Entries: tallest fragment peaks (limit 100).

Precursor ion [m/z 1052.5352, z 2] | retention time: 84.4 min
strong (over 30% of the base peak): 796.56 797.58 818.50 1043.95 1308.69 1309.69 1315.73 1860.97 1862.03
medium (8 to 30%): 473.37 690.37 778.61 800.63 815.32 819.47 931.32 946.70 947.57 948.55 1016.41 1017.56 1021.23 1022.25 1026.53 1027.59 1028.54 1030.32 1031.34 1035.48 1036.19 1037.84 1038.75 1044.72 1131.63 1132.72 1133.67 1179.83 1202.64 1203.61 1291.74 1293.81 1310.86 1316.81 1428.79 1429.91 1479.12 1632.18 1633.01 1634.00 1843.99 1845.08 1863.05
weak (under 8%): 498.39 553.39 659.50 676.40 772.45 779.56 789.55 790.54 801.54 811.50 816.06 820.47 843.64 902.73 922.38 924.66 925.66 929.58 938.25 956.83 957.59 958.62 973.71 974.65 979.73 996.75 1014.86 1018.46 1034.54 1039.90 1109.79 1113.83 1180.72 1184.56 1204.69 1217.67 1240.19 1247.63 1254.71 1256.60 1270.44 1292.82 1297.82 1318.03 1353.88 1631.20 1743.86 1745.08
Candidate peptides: {"NVFDEAILAALEPPETQPK and a sodium ion in place of a proton (+21.982 Da), position not fixed by the fragments": "90%"}
Protein match: Isoform 1 of Cell division control protein 42 homolog (Cdc42, P60766-1)
Taxon: Mus musculus
Precursor neutral mass: 2103.056 Da
Assigned peaks: 796.56 = y7, 1308.69 = b12, 1309.69 = b12 M+1, 1043.95 = parent-H2O++, 1862.03 = b17 M+1, 1860.97 = b17, 797.58 = y7 M+1, 1315.73 = y12, 815.32 = y15++, 1131.63 = y10, 1202.64 = y11, 1316.81 = y12 M+1, 1291.74 = b12-NH3, 1132.72 = y10 M+1, 1026.53 = b10-H2O, 473.37 = y4, 1843.99 = b17-NH3, 1428.79 = y13, 1845.08 = b17-NH3 M+1, 929.58 = y8-H2O, 1292.82 = b12-NH3 M+1, 1297.82 = y12-H2O, 772.45 = b7-NH3, 789.55 = b7, 1184.56 = y11-H2O, 1743.86 = y16, 676.40 = b6

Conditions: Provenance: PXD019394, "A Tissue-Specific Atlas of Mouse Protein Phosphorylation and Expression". Biological source: Mus musculus. The sample: run type: fraction series; material: brain; extract: whole proteome, in-gel tryptic digest; fraction: 11. enzyme=trypsin. Setup: LTQ Orbitrap, CID. Fragment masses are of low resolution, good to about 0.5 m/z.